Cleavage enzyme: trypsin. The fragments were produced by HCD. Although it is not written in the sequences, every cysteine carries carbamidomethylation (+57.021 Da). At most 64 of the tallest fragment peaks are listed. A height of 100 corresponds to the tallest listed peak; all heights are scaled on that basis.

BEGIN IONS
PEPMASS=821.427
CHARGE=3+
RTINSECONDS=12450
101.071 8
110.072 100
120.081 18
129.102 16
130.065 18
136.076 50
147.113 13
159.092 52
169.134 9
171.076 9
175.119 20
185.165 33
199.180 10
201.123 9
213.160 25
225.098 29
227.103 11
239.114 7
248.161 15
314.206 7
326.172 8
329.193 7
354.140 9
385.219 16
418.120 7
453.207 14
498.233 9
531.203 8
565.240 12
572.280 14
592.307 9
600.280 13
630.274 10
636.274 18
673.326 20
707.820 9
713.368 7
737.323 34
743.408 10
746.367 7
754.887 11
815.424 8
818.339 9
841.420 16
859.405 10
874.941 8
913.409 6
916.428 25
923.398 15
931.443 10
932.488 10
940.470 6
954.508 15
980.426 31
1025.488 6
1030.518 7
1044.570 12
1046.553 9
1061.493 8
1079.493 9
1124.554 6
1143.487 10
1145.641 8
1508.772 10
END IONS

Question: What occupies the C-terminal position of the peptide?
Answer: K, lysine.

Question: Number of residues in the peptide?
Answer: 21 residues in total.

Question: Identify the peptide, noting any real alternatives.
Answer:
1. HSEVFLQLPVEHNFAMVVHTK | secure

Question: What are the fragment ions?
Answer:
101.07  Imm-Q
110.07  Imm-H
120.08  Imm-F
129.10  y1-H2O
147.11  y1
225.10  b2
248.16  y2
326.17  int PVE
354.14  b3
385.22  y3
453.21  b4
572.28  a5
592.31  y10 2+
600.28  b5
713.37  b6
746.37  y13-NH3 2+
754.89  y13 2+
815.42  prec-H2O 3+
841.42  b7
874.94  b15 2+
931.44  b16-H2O 2+
932.49  y8
940.47  b16 2+
954.51  b8
1030.52  b18-H2O 2+
1046.55  y9
1508.77  y13

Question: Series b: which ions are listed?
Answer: b2, b3, b4, b5, b6, b7, b8, b15 and b16.

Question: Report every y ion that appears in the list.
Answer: y1, y2, y3, y8, y9, y10 and y13.

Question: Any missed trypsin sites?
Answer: No missed cleavages.

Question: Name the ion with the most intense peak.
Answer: That's Imm-H at m/z 110.072, in other words the immonium ion of histidine.